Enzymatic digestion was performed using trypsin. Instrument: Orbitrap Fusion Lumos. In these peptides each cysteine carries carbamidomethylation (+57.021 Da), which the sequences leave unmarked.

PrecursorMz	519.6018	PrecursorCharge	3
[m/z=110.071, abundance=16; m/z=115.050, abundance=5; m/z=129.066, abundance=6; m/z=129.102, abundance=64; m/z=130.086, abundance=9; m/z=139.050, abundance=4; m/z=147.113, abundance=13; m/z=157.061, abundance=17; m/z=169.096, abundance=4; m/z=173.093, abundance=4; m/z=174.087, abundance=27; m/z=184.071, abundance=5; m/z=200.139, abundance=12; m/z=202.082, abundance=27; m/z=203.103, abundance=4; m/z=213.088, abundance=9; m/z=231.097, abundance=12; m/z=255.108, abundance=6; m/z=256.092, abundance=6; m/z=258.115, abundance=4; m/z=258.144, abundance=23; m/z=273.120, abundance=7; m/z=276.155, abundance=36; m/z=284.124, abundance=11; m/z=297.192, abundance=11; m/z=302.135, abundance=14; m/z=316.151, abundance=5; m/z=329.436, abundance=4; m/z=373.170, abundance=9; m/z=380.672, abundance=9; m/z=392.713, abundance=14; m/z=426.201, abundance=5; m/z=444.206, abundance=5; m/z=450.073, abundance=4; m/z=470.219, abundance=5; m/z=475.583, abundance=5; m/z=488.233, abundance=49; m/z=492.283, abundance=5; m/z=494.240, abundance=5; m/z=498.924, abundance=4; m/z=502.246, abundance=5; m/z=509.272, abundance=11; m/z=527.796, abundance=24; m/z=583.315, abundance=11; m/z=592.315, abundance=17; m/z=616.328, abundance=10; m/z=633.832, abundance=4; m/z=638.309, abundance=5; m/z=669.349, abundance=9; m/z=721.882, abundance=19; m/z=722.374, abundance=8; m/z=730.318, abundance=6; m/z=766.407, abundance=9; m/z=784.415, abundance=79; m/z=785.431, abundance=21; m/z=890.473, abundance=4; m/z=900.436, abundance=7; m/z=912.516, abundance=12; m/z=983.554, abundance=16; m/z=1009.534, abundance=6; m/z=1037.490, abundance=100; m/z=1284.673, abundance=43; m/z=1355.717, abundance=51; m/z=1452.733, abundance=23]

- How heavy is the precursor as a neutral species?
  Mass (neutral) 1555.784 Da, computed as (m/z − 1.00728) × 3.

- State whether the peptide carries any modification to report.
  None.

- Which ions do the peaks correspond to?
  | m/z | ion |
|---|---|
| 784.415 | y7 |
| 129.102 | y1-H2O |
| 1355.717 | y13 |
| 488.233 | y4 |
| 1284.673 | y12 |
| 276.155 | y2 |
| 174.087 | a2 |
| 202.082 | b2 |
| 527.796 | y10++ |
| 258.144 | y2-H2O |
| 721.882 | y14++ |
| 592.315 | y11++ |
| 983.554 | y9 |
| 302.135 | int(ATE) |
| 392.713 | y7++ |
| 147.113 | y1 |
| 200.139 | int(AK) |
| 912.516 | y8 |
| 231.097 | int(TE) |
| 583.315 | y11-H2O++ |
| 284.124 | int(ATE-H2O) |
| 509.272 | int(PAKPD) |
| 297.192 | int(AKP) |
| 616.328 | y5 |
| 766.407 | y7-H2O |
| 373.170 | y3-H2O |
| 669.349 | y6-H2O |
| 130.086 | y1-NH3 |
| 213.088 | int(PD) |
| 273.120 | b3 |
| 255.108 | b3-H2O |
| 256.092 | b3-NH3 |
| 184.071 | b2-H2O |
| 638.309 | int(PAKPDE) |
| 492.283 | y9++ |
| 470.219 | y4-H2O |
| 633.832 | y12-H2O++ |
| 173.093 | int(AT) |
| 169.096 | int(PA) |
| 203.103 | int(TE-CO) |

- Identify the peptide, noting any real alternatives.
  NSATEAAKPAKPDEK 0.99

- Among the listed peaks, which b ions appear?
  b2 and b3.

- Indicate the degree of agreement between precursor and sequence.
  The calculated m/z is 519.6020, so the error is -0.4 ppm.